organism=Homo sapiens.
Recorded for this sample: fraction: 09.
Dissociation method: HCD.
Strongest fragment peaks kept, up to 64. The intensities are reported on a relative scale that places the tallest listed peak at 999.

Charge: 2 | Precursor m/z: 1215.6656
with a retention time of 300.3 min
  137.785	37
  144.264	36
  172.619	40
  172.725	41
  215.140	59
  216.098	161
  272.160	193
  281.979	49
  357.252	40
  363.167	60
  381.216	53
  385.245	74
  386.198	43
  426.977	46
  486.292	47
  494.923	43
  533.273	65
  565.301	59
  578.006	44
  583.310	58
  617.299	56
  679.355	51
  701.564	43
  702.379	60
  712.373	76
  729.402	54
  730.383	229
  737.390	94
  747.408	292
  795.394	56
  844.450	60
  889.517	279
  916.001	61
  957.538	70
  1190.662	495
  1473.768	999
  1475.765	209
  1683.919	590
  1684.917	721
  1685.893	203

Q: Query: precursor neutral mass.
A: Taking the proton mass 1.00728 off the m/z and then multiplying by 2 gives 2429.317 Da.

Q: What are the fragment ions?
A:
381.216	y3 +YAK
889.517	y8
1190.662	y11 +PGF
1473.768	y14 +PGE
737.390	y14^2
1683.919	y16 +PI
916.001	y17^2 +F
215.140	b2 +TL
272.160	b3 +G
385.245	b4 +I
486.292	b5 +T
747.408	b7 +NF
844.450	b8 +P
957.538	b9 +I
583.310	b6-NH3
729.402	b7-H2O
730.383	b7-NH3
357.252	a4
216.098	TN internal
363.167	TNF internal
1684.917	y16 13C

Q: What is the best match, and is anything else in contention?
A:
#1 TLGITNFPIPGEPGFPLNAIYAK 0.99

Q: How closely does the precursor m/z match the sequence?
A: m/z calculated: 1215.6570. Resulting error: +7.1 ppm.

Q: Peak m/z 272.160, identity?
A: The identity of the m/z 272.160 peak is b3: the first 3 residues (TLG), charge 1+.

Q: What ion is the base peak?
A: m/z 1473.768 is y14: the last 14 residues (PGEPGFPLNAIYAK), charge 1+.

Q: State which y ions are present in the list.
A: y3, y8, y11, y14, y16 and y17.